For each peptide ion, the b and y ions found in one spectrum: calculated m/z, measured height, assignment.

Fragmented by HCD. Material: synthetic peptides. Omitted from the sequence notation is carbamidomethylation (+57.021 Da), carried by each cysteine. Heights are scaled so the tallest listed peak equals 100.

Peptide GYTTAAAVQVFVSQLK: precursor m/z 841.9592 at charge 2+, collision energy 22
147.1128 : 13 [y1]
221.0921 : 9 [b2]
260.1969 : 14 [y2]
322.1397 : 13 [b3]
388.2554 : 20 [y3]
423.1874 : 5 [b4]
475.2875 : 74 [y4]
494.2245 : 27 [b5]
565.2617 : 32 [b6]
574.3559 : 27 [y5]
595.3506 : 2 [y11++]
630.8691 : 2 [y12++]
636.2988 : 45 [b7]
681.3930 : 7 [y13++]
721.4243 : 52 [y6]
731.9169 : 10 [y14++]
735.3672 : 40 [b8]
820.4927 : 38 [y7]
863.4258 : 12 [b9]
948.5513 : 98 [y8]
962.4942 : 22 [b10]
1047.6198 : 92 [y9]
1109.5626 : 11 [b11]
1118.6569 : 91 [y10]
1189.6940 : 100 [y11]
1208.6310 : 17 [b12]
1260.7311 : 29 [y12]
1295.6631 : 5 [b13]
1361.7787 : 13 [y13]
1423.7216 : 1 [b14]
1462.8264 : 3 [y14]
1536.8057 : 4 [b15]

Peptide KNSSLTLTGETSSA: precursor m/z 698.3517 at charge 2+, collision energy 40
177.0870 : 100 [y2]
243.1452 : 22 [b2]
264.1190 : 10 [y3]
330.1772 : 10 [b3]
365.1667 : 6 [y4]
417.2092 : 5 [b4]
423.2400 : 4 [b8++]
530.2933 : 21 [b5]
631.3409 : 37 [b6]
744.4250 : 22 [b7]
845.4727 : 9 [b8]
902.4942 : 13 [b9]
1031.5367 : 8 [b10]

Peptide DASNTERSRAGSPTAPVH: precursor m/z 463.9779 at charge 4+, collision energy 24
156.0768 : 19 [y1]
176.6026 : 2 [y3++]
187.0713 : 10 [b2]
212.1212 : 1 [y4++]
255.1452 : 1 [y2]
274.1034 : 1 [b3]
311.1714 : 1 [y6++]
352.1979 : 9 [y3]
411.5253 : 1 [b12+++]
423.2350 : 6 [y4]
489.2551 : 2 [y14+++]
524.2827 : 4 [y5]
527.2693 : 8 [y15+++]
556.2800 : 100 [y16+++]
573.2683 : 1 [b11++]
579.9591 : 8 [y17+++]
616.7844 : 8 [b12++]
715.8346 : 4 [b14++]
751.3531 : 2 [b15++]

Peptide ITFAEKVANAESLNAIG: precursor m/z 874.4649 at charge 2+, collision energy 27
189.1234 : 5 [y2]
215.1390 : 8 [b2]
260.1605 : 1 [y3]
362.2074 : 2 [b3]
374.2034 : 1 [y4]
433.2445 : 4 [b4]
487.7689 : 1 [b9++]
523.2875 : 2 [b10++]
562.2871 : 5 [b5]
574.3195 : 1 [y6]
587.8088 : 5 [b11++]
631.3248 : 12 [b12++]
687.8668 : 2 [b13++]
690.3821 : 4 [b6]
744.8883 : 14 [b14++]
780.4069 : 100 [b15++]
789.4505 : 10 [b7]
836.9489 : 2 [b16++]
860.4876 : 13 [b8]
974.5306 : 5 [b9]
1045.5676 : 6 [b10]
1174.6102 : 9 [b11]
1186.6426 : 1 [y12]
1261.6423 : 5 [b12]
1374.7263 : 4 [b13]
1488.7693 : 2 [b14]
1559.8064 : 3 [b15]

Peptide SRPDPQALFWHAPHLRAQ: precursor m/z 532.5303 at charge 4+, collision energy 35
147.0764 : 1 [y1]
218.1135 : 1 [y2]
228.6137 : 4 [b4++]
244.1404 : 10 [b2]
277.1401 : 10 [b5++]
310.5070 : 1 [y8+++]
312.6824 : 3 [y5++]
341.1694 : 10 [b6++]
361.2088 : 5 [y6++]
372.5334 : 1 [y9+++]
374.2146 : 5 [y3]
376.6879 : 6 [b7++]
396.7274 : 2 [y7++]
421.5562 : 2 [y10+++]
433.2299 : 1 [b8++]
456.2201 : 100 [b4]
459.2509 : 1 [y11+++]
465.2568 : 25 [y8++]
487.2987 : 9 [y4]
553.2729 : 11 [b5]
558.2965 : 15 [y9++]
585.3022 : 1 [b15+++]
596.3094 : 1 [y15+++]
624.3576 : 6 [y5]
631.8307 : 13 [y10++]
637.3359 : 1 [b16+++]
681.3315 : 22 [b6]
688.3727 : 8 [y11++]
721.4104 : 87 [y6]
723.8913 : 8 [y12++]
752.3686 : 20 [b7]
752.3782 : 20 [b13++]
787.9206 : 1 [y13++]
792.4475 : 40 [y7]
865.4526 : 4 [b8]
929.5064 : 17 [y8]
1012.5211 : 1 [b9]
1115.5857 : 3 [y9]
1262.6542 : 1 [y10]

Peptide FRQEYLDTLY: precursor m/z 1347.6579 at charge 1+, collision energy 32
304.1768 : 6 [b2]
432.2354 : 2 [b3]
561.2780 : 12 [b4]
724.3413 : 3 [b5]
837.4254 : 5 [b6]
952.4523 : 100 [b7]
1053.5000 : 5 [b8]
1166.5841 : 5 [b9]

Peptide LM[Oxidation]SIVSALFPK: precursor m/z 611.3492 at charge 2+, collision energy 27
147.1128 : 2 [y1]
244.1656 : 26 [y2]
261.1267 : 43 [b2]
348.1588 : 18 [b3]
391.2340 : 12 [y3]
461.2428 : 5 [b4]
504.3181 : 3 [y4]
554.8072 : 11 [y10++]
560.3112 : 2 [b5]
575.3552 : 5 [y5]
662.3872 : 23 [y6]
761.4556 : 42 [y7]
831.4645 : 2 [b8]
874.5397 : 13 [y8]
961.5717 : 100 [y9]
978.5328 : 1 [b9]
1108.6071 : 4 [y10]

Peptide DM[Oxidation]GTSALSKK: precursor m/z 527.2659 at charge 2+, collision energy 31
147.1128 : 26 [y1]
263.0696 : 29 [b2]
275.2078 : 5 [y2]
320.0911 : 11 [b3]
362.2398 : 20 [y3]
396.2347 : 3 [y8++]
469.7524 : 30 [y9++]
475.3239 : 5 [y4]
546.3610 : 8 [y5]
633.3930 : 25 [y6]
734.4407 : 17 [y7]
791.4622 : 100 [y8]
907.4189 : 4 [b9]

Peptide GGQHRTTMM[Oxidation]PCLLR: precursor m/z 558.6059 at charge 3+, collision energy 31
115.0502 : 5 [b2]
175.1190 : 12 [y1]
243.1088 : 2 [b3]
268.6380 : 4 [b5++]
288.2030 : 3 [y2]
319.1619 : 3 [b6++]
329.6889 : 28 [y5++]
369.6857 : 17 [b7++]
380.1677 : 3 [b4]
401.2871 : 7 [y3]
403.2066 : 4 [y6++]
435.2060 : 25 [b8++]
508.7237 : 38 [b9++]
519.2507 : 1 [y8++]
536.2688 : 2 [b5]
561.3177 : 12 [y4]
637.2654 : 3 [b11++]
647.8251 : 26 [y10++]
658.3705 : 100 [y5]
693.8074 : 1 [b12++]
716.3545 : 19 [y11++]
738.3641 : 6 [b7]
750.3494 : 1 [b13++]
780.3838 : 3 [y12++]
805.4059 : 8 [y6]
869.4047 : 9 [b8]
936.4464 : 2 [y7]
1016.4401 : 5 [b9]
1138.5417 : 1 [y9]

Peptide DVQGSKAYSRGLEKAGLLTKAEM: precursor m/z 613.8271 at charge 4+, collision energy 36
150.0583 : 100 [y1]
215.1026 : 78 [b2]
279.1009 : 9 [y2]
343.1612 : 17 [b3]
346.6860 : 4 [y6++]
350.1380 : 8 [y3]
400.1827 : 7 [b4]
478.2330 : 26 [y4]
487.2147 : 1 [b5]
530.9460 : 5 [b15+++]
535.2994 : 3 [y15+++]
546.7753 : 2 [b10++]
549.9531 : 4 [b16+++]
579.2807 : 41 [y5]
589.6538 : 2 [y16+++]
613.3329 : 7 [y17+++]
615.3097 : 5 [b6]
625.3425 : 13 [b18+++]
631.8280 : 2 [b12++]
656.0312 : 4 [y18+++]
659.0251 : 3 [b19+++]
685.0419 : 7 [y19+++]
686.3468 : 4 [b7]
692.3647 : 30 [y6]
701.7234 : 5 [b20+++]
704.0490 : 28 [y20+++]
725.4025 : 6 [b21+++]
746.7352 : 12 [y21+++]
760.3968 : 18 [b14++]
768.4166 : 4 [b22+++]
795.9153 : 5 [b15++]
805.4488 : 3 [y7]
824.4261 : 6 [b16++]
862.4703 : 11 [y8]
883.9771 : 5 [y16++]
919.4957 : 9 [y17++]
933.5074 : 6 [y9]
937.5101 : 4 [b18++]
983.5432 : 2 [y18++]
988.0340 : 2 [b19++]

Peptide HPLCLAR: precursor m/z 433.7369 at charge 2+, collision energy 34
175.1190 : 67 [y1]
235.1190 : 31 [b2]
246.1561 : 5 [y2]
359.2401 : 6 [y3]
365.2074 : 26 [y6++]
519.2708 : 45 [y4]
632.3549 : 45 [y5]
729.4076 : 100 [y6]

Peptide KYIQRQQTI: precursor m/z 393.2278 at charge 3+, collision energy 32
132.1019 : 100 [y1]
233.1496 : 37 [y2]
292.1656 : 34 [b2]
345.2083 : 28 [b5++]
405.2496 : 29 [b3]
409.2376 : 66 [b6++]
473.2669 : 45 [b7++]

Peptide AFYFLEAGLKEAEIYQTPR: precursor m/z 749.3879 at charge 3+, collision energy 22
219.1128 : 39 [b2]
272.1717 : 15 [y2]
332.6743 : 12 [y5++]
382.1761 : 33 [b3]
389.2163 : 9 [y6++]
453.7376 : 4 [y7++]
489.2562 : 3 [y8++]
501.2780 : 32 [y4]
529.2446 : 12 [b4]
570.8080 : 5 [b10++]
617.8250 : 13 [y10++]
635.3293 : 13 [b11++]
642.3286 : 16 [b5]
664.3413 : 78 [y5]
670.8479 : 19 [b12++]
674.3670 : 11 [y11++]
702.8777 : 36 [y12++]
735.3692 : 33 [b13++]
738.3963 : 46 [y13++]
771.3712 : 14 [b6]
777.4254 : 25 [y6]
791.9112 : 10 [b14++]
802.9175 : 62 [y14++]
842.4083 : 9 [b7]
859.4596 : 66 [y15++]
873.4429 : 5 [b15++]
899.4298 : 5 [b8]
906.4680 : 17 [y7]
932.9938 : 74 [y16++]
937.4722 : 6 [b16++]
977.5051 : 13 [y8]
1012.5139 : 10 [b9]
1014.5255 : 100 [y17++]
1106.5476 : 7 [y9]
1269.6514 : 5 [b11]
1469.7311 : 21 [b13]
1582.8152 : 5 [b14]

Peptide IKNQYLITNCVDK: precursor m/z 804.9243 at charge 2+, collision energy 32
147.1128 : 27 [y1]
242.1863 : 41 [b2]
262.1397 : 33 [y2]
356.2292 : 32 [b3]
361.2082 : 16 [y3]
521.2388 : 28 [y4]
635.2817 : 37 [y5]
647.3511 : 13 [b5]
736.3294 : 100 [y6]
748.3823 : 64 [y12++]
760.4352 : 16 [b6]
849.4135 : 99 [y7]
873.5193 : 11 [b7]
962.4976 : 76 [y8]
1125.5609 : 84 [y9]
1253.6195 : 38 [y10]
1367.6624 : 85 [y11]